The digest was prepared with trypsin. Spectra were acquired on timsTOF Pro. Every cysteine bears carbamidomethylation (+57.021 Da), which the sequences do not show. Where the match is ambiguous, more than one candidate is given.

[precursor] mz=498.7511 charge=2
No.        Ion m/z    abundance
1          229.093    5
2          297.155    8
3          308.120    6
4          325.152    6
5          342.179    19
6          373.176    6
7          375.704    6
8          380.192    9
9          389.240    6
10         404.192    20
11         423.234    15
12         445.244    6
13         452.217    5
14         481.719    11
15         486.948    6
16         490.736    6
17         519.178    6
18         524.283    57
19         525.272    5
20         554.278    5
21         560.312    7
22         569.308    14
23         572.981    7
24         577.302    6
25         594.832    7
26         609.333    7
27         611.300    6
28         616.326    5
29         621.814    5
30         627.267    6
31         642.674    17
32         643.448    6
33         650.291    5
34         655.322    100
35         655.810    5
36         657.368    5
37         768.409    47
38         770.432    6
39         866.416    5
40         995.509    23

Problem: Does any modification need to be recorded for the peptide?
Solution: No, nothing to report.

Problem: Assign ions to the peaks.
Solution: {"423.234": "y3 +FTR", "524.283": "y4 +T", "655.322": "y5 +M", "768.409": "y6 +L", "229.093": "b2 +NN", "342.179": "b3 +L", "375.704": "y6-H2O++", "325.152": "b3-NH3"}

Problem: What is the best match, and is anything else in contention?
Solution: {"NNLMTFTR": "confident, 99%"}

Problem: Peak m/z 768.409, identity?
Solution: m/z 768.409 represents y6, namely the last 6 residues (LMTFTR), charge 1+.